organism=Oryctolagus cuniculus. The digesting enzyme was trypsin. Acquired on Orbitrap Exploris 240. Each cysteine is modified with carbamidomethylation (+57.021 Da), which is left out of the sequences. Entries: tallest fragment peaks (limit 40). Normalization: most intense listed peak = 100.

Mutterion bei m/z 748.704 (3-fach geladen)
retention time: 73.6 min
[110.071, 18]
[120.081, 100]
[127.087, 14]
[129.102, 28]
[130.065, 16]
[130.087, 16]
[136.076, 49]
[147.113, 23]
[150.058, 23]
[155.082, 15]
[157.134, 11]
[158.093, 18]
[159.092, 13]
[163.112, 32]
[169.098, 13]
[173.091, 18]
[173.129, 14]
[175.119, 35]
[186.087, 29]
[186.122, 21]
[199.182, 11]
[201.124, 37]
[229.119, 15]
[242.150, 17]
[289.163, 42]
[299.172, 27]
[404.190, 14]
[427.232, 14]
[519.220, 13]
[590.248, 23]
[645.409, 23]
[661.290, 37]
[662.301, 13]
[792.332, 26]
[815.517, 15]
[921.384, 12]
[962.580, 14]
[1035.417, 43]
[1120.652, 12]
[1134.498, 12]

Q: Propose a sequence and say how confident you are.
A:
1. NAIQLSIEQLVNEMAADDNR, confident

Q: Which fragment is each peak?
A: y1+ +R (175.119) | y2+ +N (289.163) | y3+ +D (404.190) | y4+ +D (519.220) | y5+ +A (590.248) | y6+ +A (661.290) | y7+ +M (792.332) | y8+ +E (921.384) | y9+ +N (1035.417) | y10+ +V (1134.498) | b2+ +NA (186.087) | b3+ +I (299.172) | b4+ +Q (427.232) | a2+ (158.093)
Probably mixed in: EVFGTFGIPFLLR (2+, m/z 748.42): b2+ (229.119) | y5+ (645.409) | y7+ (815.517) | y8+ (962.580) | y10+ (1120.652)